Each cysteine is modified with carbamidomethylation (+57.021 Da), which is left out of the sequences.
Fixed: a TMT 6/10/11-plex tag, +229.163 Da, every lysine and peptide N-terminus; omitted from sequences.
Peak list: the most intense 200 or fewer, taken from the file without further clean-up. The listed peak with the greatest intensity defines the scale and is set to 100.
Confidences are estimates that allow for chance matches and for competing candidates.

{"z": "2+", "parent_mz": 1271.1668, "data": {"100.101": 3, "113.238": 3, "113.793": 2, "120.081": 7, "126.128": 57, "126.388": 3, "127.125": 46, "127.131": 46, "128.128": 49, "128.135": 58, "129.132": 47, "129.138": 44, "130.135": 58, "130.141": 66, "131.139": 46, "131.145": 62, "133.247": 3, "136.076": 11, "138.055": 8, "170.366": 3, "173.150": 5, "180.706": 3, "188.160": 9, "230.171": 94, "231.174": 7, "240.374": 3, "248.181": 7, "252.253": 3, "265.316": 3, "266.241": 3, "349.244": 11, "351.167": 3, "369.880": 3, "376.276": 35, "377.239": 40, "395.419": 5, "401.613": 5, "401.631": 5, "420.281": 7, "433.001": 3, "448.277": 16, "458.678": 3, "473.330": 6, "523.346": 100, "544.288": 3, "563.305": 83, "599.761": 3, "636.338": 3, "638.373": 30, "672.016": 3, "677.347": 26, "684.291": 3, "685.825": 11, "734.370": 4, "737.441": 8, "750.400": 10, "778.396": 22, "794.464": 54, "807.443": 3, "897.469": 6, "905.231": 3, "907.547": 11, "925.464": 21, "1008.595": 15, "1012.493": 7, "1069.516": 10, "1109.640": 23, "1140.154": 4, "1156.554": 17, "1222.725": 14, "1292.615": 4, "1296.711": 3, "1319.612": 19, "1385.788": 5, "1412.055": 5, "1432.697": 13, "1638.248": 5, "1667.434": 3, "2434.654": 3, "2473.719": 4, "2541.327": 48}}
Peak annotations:
| m/z | ion |
|---|---|
| 120.081 | imm. F |
| 126.128 | reporter |
| 127.125 | reporter |
| 127.131 | reporter |
| 128.128 | reporter |
| 128.135 | reporter |
| 129.132 | reporter |
| 129.138 | reporter |
| 130.135 | reporter |
| 130.141 | reporter |
| 131.139 | reporter |
| 131.145 | reporter |
| 136.076 | imm. Y |
| 230.171 | intact tag |
| 231.174 | intact tag+i |
| 349.244 | a(1) |
| 376.276 | y(1) |
| 377.239 | b(1) |
| 420.281 | a(2) |
| 448.277 | b(2) |
| 523.346 | y(2) |
| 563.305 | b(3) |
| 638.373 | y(3) |
| 677.347 | b(4) |
| 737.441 | y(4) |
| 750.400 | a(5) |
| 778.396 | b(5) |
| 794.464 | y(5) |
| 897.469 | a(6) |
| 907.547 | y(6) |
| 925.464 | b(6) |
| 1008.595 | y(7) |
| 1012.493 | b(7) |
| 1069.516 | b(8) |
| 1109.640 | y(8) |
| 1156.554 | b(9) |
| 1222.725 | y(9) |
| 1319.612 | b(10) |
| 1385.788 | y(10) |
| 1432.697 | b(11) |
| 2541.327 | precursor |
First choice: FADNTFSGSYITTIGVDFK
ID confidence: firm
Could also be: nothing close
Modifications: only the fixed ones
Molecular formula: C112[13C]8H179N23[15N]2O35
Mass error: -0.6 ppm
Explained intensity: 89%
Bond coverage: 18 of 18
Measured neutral mass: 2540.319 Da
Order not fixed by the main ion series: none

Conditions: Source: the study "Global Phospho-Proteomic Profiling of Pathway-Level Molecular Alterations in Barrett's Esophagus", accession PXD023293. Organism(s): Homo sapiens. Sample details: material: esophageal biopsy; multiplexed: Barrett's esophagus, paired adjacent normal and non-Barrett's control biopsies. Protease used: trypsin. Which instrument? Q Exactive HF-X. The software merged each recognised isotope cluster into one peak at charge 1.